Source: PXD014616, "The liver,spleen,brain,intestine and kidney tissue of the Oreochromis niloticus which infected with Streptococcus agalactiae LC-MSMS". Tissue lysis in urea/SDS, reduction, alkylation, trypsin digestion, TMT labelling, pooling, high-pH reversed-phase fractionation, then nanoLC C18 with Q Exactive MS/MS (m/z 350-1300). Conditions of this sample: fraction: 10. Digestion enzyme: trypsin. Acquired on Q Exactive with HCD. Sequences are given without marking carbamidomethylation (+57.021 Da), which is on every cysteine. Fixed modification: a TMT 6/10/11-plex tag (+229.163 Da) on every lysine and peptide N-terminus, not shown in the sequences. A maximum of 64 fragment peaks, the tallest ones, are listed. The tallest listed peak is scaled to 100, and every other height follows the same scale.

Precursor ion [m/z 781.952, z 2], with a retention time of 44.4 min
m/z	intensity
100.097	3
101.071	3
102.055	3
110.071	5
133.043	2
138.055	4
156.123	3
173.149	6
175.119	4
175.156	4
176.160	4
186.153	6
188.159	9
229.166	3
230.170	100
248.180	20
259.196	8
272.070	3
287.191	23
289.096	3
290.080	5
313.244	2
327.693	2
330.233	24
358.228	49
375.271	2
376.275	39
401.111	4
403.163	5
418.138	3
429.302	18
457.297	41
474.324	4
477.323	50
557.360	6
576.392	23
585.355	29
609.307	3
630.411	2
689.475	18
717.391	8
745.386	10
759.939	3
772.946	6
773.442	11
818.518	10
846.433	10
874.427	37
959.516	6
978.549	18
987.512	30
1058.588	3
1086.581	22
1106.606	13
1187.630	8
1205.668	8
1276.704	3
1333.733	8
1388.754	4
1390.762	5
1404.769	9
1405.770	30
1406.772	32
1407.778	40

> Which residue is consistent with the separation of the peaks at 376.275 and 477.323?
The gap is 101.048, which matches threonine (T), residue mass 101.048.

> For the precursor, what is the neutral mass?
1561.889 Da, where the mass equals 2 times (m/z − 1.00728).

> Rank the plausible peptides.
GAVQCELVTK (99%)

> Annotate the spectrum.
230.17 whole tag
477.32 y2
358.23 b2
457.30 b3
376.28 y1
874.43 b6
987.51 b7
585.36 b4
330.23 a2
287.19 b1
576.39 y3
1086.58 b8
689.48 y4
978.55 y6
429.30 a3
1106.61 y7
773.44 p-NH3++
818.52 y5
745.39 b5
846.43 a6
717.39 a5
1205.67 y8
259.20 a1
1187.63 b9
959.52 a7
772.95 p-H2O++
557.36 a4
290.08 CE internal
403.16 CEL internal
418.14 QCE internal
1276.70 y9
1058.59 a8
101.07 immonium Q
272.07 CE-H2O internal
102.06 immonium E
289.10 QC internal
133.04 immonium C(cam)

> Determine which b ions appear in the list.
b1, b2, b3, b4, b5, b6, b7, b8 and b9.

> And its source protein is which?
Collagen type VI alpha 3 chain (COL6A3, A0A669BIT2), residues 2392 to 2401.